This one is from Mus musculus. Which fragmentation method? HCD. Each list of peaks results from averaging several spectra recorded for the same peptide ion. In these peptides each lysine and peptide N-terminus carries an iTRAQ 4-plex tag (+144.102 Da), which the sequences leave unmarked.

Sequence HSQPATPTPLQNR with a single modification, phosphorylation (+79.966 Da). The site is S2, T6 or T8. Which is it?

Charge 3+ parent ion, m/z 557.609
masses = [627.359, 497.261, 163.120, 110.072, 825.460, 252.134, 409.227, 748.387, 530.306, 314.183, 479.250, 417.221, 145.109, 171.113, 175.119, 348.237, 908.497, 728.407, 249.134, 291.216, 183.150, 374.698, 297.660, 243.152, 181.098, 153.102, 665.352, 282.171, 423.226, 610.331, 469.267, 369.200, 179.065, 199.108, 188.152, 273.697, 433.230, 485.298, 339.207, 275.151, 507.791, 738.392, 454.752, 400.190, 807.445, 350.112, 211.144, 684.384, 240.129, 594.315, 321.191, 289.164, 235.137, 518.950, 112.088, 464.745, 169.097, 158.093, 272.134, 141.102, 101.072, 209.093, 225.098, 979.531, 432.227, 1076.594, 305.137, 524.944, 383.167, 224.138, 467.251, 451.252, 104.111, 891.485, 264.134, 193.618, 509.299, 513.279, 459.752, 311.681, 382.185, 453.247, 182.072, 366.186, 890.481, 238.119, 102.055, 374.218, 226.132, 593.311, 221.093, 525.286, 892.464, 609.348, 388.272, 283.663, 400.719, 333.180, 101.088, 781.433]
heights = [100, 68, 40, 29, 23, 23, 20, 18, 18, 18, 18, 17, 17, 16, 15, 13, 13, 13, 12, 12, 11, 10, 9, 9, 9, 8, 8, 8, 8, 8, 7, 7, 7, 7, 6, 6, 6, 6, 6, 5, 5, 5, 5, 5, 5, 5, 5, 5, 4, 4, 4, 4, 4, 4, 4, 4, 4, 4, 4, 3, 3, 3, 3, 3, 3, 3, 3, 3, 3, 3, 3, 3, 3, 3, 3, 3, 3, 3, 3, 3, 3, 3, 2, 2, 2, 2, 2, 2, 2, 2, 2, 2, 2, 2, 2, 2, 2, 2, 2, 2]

Answer: T6 (HSQPAT(ph)PTPLQNR). T6, not T8, is consistent with y6 at 728.407 and y7 at 825.460. There is a fit between b3²⁺ at 249.134, b4²⁺ at 297.660 and b3 at 497.261 and T6, and none between b3²⁺ at 249.134, b4²⁺ at 297.660 and b3 at 497.261 and S2.

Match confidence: almost certain
Fragment annotation:
627.359	y5
497.261	b3
110.072	imm. H
825.460	y7
748.387	b6-H3PO4
530.306	y4
314.183	y5²⁺
479.250	b3-H2O
417.221	y3
145.109	tag ion
171.113	internal PT-CO
175.119	y1
908.497	y8-H3PO4
728.407	y6
249.134	b3²⁺
183.150	internal PL-CO
374.698	b6-H3PO4²⁺
297.660	b4²⁺
181.098	internal PT-H2O
665.352	b5
282.171	b1
423.226	b7-H3PO4²⁺
610.331	y5-NH3
469.267	a3
369.200	b2
199.108	internal PT
339.207	internal PLQ
454.752	y8-H3PO4²⁺
807.445	y7-H2O
350.112	internal PAT(ph)
211.144	internal PL
240.129	b3-H2O²⁺
594.315	b4
289.164	y2
112.088	imm. R-NH3
169.097	internal PA
158.093	y1-NH3
272.134	y2-NH3
141.102	internal PA-CO
101.072	imm. Q
979.531	y9-H3PO4
1076.594	y10-H3PO4
513.279	y4-NH3
453.247	internal PLQN
333.180	b5²⁺